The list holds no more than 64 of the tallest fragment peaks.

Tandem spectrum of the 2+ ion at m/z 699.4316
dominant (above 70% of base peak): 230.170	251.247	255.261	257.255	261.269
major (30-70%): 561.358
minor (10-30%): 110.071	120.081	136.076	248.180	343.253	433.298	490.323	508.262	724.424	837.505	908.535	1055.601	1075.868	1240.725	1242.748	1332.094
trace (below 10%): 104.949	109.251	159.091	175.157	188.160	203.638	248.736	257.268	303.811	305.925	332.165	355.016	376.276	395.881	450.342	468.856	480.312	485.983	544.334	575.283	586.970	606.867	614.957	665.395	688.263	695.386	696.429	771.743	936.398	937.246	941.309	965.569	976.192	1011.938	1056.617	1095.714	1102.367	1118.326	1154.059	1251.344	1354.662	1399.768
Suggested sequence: [+229.1629]-LFAYIQGK[+229.1629] (firm)
Modified residues: a TMT 6/10/11-plex tag on the N-terminus and a TMT 6/10/11-plex tag on K8 | Chemical formula: C62[13C]8H110N12[15N]2O15 | Monoisotopic mass: 1396.8484 Da | Precursor mass error: +0.2 ppm | Bond coverage: 7 of 7 | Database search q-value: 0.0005 | From protein: Heme-binding protein 2 (MGAL_10B078642, A0A8B6H3W8) | Species: Mytilus galloprovincialis | Order not fixed by the main ion series: none
Interpreted peaks:
  230.17 cleaved tag
  561.36 b3
  724.42 b4
  343.25 b1
  837.51 b5
  433.30 y2
  1055.60 y7
  120.08 immonium F
  490.32 b2
  136.08 immonium Y
  908.54 y6
  376.28 y1
  696.43 a4
  965.57 b6
  544.33 y3-NH3

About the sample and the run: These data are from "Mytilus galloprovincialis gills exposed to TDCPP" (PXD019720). Organism(s): Mytilus galloprovincialis. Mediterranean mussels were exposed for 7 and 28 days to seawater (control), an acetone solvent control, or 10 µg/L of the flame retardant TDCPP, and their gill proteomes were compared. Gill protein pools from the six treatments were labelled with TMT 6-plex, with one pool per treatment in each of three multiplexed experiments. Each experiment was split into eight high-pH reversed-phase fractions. Recorded for this sample: run type: fraction series; material: gills; mixed conditions: control, solvent control (acetone) and TDCPP 10 µg/L at 7 and 28 days; extract: high pH reversed-phase peptide fraction; fraction: fraction 8. The sample was digested using trypsin. Data were collected on LTQ Orbitrap Elite.